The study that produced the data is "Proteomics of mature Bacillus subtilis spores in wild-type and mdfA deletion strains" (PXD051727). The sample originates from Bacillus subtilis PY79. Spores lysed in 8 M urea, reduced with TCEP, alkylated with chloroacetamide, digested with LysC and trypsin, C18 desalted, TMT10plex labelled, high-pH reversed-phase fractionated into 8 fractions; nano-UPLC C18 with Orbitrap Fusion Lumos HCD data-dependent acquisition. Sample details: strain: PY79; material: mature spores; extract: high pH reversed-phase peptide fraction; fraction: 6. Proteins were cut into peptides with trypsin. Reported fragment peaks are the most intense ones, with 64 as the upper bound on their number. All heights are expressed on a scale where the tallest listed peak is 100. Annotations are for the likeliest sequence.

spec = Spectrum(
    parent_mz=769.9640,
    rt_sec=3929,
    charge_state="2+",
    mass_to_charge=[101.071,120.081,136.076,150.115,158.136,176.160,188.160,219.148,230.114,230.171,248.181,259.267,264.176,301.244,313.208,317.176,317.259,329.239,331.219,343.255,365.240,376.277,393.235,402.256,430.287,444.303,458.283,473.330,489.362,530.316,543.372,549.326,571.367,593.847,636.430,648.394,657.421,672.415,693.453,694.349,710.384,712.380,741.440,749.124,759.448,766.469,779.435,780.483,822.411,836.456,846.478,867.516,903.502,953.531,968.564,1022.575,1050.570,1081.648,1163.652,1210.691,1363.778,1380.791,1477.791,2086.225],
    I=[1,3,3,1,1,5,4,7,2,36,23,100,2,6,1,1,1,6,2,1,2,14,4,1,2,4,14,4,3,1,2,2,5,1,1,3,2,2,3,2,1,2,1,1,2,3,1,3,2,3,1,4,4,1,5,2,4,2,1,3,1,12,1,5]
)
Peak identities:
- 120.081: imm. F
- 230.171: tag ion
- 301.244: a1
- 329.239: b1
- 376.277: y1
- 430.287: a2
- 458.283: b2
- 489.362: y2
- 543.372: a3
- 571.367: b3
- 636.430: y3
- 672.415: b4
- 693.453: y4
- 741.440: b5-H2O
- 759.448: b5
- 780.483: y5
- 846.478: b6
- 867.516: y6
- 903.502: b7
- 968.564: y7
- 1022.575: a8
- 1050.570: b8
- 1081.648: y8
- 1163.652: b9
- 1210.691: y9
Possible sequences:
* (+229.16)-VEITSSGFIK(+229.16) 99%
Mods: a TMT 6/10/11-plex tag on the N-terminus and a TMT 6/10/11-plex tag on K10 | Mass error: +0.8 ppm | Explained intensity: 38% | Bond coverage: 9 of 9 | Observed mass: 1537.913 Da | Order not fixed by the main ion series: none